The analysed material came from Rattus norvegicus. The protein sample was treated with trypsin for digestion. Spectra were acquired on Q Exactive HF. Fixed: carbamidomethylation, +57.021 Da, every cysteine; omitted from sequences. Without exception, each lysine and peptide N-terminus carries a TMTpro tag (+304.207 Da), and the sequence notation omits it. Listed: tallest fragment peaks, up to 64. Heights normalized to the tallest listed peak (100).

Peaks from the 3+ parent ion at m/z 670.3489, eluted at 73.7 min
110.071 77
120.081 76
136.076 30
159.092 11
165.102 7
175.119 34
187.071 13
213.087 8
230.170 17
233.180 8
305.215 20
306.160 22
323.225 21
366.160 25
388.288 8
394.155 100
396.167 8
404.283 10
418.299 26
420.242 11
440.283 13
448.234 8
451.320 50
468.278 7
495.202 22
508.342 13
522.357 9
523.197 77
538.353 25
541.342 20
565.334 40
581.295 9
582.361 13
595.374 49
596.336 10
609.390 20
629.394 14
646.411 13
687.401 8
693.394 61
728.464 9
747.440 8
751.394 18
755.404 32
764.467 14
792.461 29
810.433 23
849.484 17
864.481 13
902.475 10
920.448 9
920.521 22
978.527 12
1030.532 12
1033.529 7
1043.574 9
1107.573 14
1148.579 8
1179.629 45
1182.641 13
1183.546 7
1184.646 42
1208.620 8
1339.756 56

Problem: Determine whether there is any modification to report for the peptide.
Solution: Yes - oxidation on M2.

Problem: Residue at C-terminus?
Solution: Residue: lysine (K).

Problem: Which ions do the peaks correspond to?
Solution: {"451.320": "y(1)+", "538.353": "y(2)+", "595.374": "y(3)+", "755.404": "y(4)+", "902.475": "y(5)+", "418.299": "b(1)+", "565.334": "b(2)+", "693.394": "b(3)+", "792.461": "b(4)+", "849.484": "b(5)+", "978.527": "b(6)+", "1107.573": "b(7)+", "629.394": "b(3)-CH4SO+", "728.464": "b(4)-CH4SO+", "1043.574": "b(7)-CH4SO+", "764.467": "a(4)+", "120.081": "imm. F", "305.215": "cleaved tag"}

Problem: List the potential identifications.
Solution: LM[+15.9949]QVGEEFCGSK
Conf.: very high, 99%

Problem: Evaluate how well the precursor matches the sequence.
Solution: m/z (calc) = 670.3491; error = -0.3 ppm.

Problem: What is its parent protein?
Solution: Syndetin (Vps50, F1LSG8), residues 422 to 433.

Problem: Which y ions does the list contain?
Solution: y1, y2, y3, y4 and y5.

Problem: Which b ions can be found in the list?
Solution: b1, b2, b3, b4, b5, b6 and b7.